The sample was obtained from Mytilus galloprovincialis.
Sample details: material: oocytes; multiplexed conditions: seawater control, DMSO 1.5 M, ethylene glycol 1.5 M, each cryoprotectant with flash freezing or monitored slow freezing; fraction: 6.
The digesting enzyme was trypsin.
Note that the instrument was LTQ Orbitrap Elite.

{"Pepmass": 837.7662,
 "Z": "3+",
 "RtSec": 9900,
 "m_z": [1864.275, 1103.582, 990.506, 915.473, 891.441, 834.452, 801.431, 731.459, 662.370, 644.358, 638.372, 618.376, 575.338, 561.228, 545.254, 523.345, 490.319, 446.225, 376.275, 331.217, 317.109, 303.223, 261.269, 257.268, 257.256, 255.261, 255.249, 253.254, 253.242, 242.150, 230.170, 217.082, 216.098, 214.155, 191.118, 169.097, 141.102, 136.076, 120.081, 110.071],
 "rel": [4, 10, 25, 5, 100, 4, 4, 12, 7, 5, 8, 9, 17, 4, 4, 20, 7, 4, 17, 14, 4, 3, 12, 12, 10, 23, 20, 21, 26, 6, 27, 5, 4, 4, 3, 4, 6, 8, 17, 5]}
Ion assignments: 376.275 = y(1) +K(tmt); 523.345 = y(2) +F; 638.372 = y(3) +D; 801.431 = y(4) +Y; 915.473 = y(5) +N; 331.217 = b(1) +(tmt)-T; 575.338 = b(3) +PF; 662.370 = b(4) +S; 891.441 = b(6) +ND; 990.506 = b(7) +V; 1103.582 = b(8) +I; 644.358 = b(4)-H2O; 303.223 = a(1); 317.109 = int. SND; 561.228 = int. PFSND; 120.081 = immonium F; 136.076 = immonium Y; 230.170 = tag ion
Hits:
1. (tmt)-TPFSNDVIFATSSNYDFK(tmt), 99%
Mods: a TMT 6/10/11-plex tag on the N-terminus and a TMT 6/10/11-plex tag on K18; Theoretical neutral mass: 2510.2735 Da; Error: +1.3 ppm; Matched intensity: 59%; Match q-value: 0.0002; Protein match: Vitellogenin domain-containing protein (MGAL_10B060088, A0A8B6F476); Position in protein: 3087-3104; Order not shown by the fragments: P2-F3, N5-D6, F9-S13